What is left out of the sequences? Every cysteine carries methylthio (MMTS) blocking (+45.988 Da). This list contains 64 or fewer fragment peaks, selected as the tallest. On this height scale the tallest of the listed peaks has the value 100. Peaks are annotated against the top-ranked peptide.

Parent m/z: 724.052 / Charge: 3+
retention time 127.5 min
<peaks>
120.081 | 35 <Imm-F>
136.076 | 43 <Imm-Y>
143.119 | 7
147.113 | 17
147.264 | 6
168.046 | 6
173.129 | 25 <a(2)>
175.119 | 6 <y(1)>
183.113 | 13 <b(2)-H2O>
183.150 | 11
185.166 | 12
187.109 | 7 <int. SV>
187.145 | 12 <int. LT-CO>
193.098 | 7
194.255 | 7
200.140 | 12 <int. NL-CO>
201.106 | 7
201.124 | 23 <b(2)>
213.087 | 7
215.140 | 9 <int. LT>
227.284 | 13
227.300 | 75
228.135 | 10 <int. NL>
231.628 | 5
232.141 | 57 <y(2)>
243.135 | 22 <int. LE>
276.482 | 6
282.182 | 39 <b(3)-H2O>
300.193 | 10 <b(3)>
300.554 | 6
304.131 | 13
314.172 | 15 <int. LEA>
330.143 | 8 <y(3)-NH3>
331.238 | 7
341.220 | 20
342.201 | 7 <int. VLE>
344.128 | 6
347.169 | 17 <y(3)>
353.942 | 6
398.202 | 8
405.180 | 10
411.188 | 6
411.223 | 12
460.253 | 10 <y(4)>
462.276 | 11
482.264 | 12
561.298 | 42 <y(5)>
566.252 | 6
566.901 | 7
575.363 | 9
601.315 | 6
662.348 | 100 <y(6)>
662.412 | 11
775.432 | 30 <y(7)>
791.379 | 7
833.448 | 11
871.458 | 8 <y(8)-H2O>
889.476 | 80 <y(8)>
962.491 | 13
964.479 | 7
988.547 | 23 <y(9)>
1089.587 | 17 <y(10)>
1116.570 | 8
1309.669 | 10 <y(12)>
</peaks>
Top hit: ISVLEAFTGYTVNLTTLDGR
Chance of being right: 0.99
Mods: none; Elemental formula: C97H156N24O32; Explained intensity: 64%; Bonds covered: 13 of 19; Order not shown by the fragments: I1-S2, L4-T8, G9-Y10

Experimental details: The biological source of the sample is Arabidopsis thaliana. Conditions of this sample: strain: Col-0; material: seedlings, 7-day-old; extract: streptavidin pull-down of biotinylated proteins, on-bead trypsin digest. Enzyme: trypsin. Tandem mass spectra were obtained on Orbitrap Exploris 480 by means of HCD fragmentation.